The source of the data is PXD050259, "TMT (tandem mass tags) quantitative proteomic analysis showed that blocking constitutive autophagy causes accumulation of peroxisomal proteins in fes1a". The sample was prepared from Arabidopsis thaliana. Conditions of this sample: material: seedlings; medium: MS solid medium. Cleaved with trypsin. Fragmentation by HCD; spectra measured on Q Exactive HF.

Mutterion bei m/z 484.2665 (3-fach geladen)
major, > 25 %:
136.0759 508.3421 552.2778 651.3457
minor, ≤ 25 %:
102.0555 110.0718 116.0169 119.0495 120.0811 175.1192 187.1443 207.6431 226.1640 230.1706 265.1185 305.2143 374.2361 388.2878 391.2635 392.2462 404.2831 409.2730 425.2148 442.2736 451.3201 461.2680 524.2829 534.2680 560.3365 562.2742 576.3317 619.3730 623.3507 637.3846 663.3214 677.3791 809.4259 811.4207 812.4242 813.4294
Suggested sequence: [+304.2071]-SC[+57.0215]VYEGK[+304.2071]
Probability correct: 99%
Mods: a TMTpro tag on the N-terminus, carbamidomethylation on C2 and a TMTpro tag on K7 | Chemical formula: C51[13C]14H105N11[15N]4O19S | Theoretical neutral mass: 1449.7783 Da | Error: -0.4 ppm | Matched intensity: 64% | Backbone bonds with an ion: 6 of 6 | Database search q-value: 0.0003 | Observed mass: 1449.778 Da
Marked peaks:
y1+	451.32
y1++	226.16
y2+	508.34
y3+	637.38
b1+	392.25
b2+	552.28
b3+	651.35
y3-H2O+	619.37
b2-H2O+	534.27
a2+	524.28
a3+	623.35
immonium E	102.06
immonium Y	136.08
intact tag	305.21